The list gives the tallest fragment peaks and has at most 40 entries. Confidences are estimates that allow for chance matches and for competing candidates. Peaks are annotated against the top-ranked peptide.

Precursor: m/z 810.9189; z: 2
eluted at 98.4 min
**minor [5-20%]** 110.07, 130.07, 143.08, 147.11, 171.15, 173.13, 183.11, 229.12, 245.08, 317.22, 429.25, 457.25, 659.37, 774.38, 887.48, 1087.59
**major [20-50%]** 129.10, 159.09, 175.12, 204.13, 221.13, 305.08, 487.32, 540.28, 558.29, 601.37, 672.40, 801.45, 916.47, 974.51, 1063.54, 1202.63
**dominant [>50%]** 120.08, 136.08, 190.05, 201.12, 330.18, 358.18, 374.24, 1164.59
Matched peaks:
| m/z | ion |
|---|---|
| 358.18 | b3 |
| 201.12 | internal VT |
| 1164.59 | y11 |
| 120.08 | Imm-F |
| 374.24 | y4 |
| 330.18 | a3 |
| 204.13 | y2 |
| 916.47 | y9 |
| 1063.54 | y10 |
| 540.28 | b5-18 |
| 487.32 | y5 |
| 129.10 | y1-18 |
| 672.40 | y7 |
| 558.29 | b5 |
| 801.45 | y8 |
| 601.37 | y6 |
| 173.13 | internal VT-28 |
| 457.25 | b4 |
| 429.25 | a4 |
| 317.22 | y3 |
| 245.08 | internal DE |
| 183.11 | internal VT-18 |
| 147.11 | y1 |
Peptide: [Gln->pyro-Glu]-QFVVTFDEANLGLGK (99%)
Modified residues: cyclisation to pyroglutamate on the N-terminus; Formula: C75H113N17O23; Theoretical neutral mass: 1619.8195 Da; Share of listed intensity explained: 64%; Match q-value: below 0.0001; Source protein: Nuclear RNA export factor 2 (nxf2, Q9VV73); Observed mass: 1619.823 Da; Residues whose order the peaks leave open: Q1-V3

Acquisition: Species of origin: Drosophila melanogaster. Digestion was done with trypsin. Spectra were recorded on Q Exactive using HCD fragmentation.